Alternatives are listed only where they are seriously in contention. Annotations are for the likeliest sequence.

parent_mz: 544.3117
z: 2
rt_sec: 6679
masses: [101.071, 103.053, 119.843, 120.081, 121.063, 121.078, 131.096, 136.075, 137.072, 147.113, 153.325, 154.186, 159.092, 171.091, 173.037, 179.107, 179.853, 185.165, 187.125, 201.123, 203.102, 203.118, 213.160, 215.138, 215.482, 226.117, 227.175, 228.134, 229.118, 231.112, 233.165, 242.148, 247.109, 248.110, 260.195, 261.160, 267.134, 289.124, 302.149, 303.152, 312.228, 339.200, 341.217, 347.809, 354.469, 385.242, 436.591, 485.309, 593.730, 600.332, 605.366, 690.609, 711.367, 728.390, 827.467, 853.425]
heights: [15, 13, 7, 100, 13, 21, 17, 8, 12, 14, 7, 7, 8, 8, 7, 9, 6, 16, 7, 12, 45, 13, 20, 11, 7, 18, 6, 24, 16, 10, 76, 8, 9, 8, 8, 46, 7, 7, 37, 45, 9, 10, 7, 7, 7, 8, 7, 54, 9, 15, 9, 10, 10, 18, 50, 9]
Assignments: 147.113 y1 +K; 260.195 y2 +I; 485.309 y4 +PQ; 600.332 y5 +D; 728.390 y6 +Q; 827.467 y7 +V; 261.160 b2 +FL; 711.367 y6-NH3; 233.165 a2; 185.165 int. LV-CO; 213.160 int. LV; 226.117 int. PQ; 228.134 int. VQ; 242.148 int. QI; 339.200 int. PQI; 341.217 int. LVQ; 101.071 Q immonium; 120.081 F immonium
Proposed peptide: FLVQDPQIK
Confidence: very strong, 99%
Not ruled out: n/a
Precursor error: +1.4 ppm
Bond coverage: 6 of 8
Measured neutral mass: 1086.609 Da
Stretches of unproven order: F1-L2, P6-Q7

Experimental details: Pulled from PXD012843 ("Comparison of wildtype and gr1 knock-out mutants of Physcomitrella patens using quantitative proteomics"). The sample under study is from Physcomitrium patens. Recorded for this sample: material: protonema; treatment: high light; time: 1 h; mixed genotypes: wild type background (plastid roGFP2 sensor line) and gr1 knockout. Protease: trypsin. Setup: Q Exactive, HCD.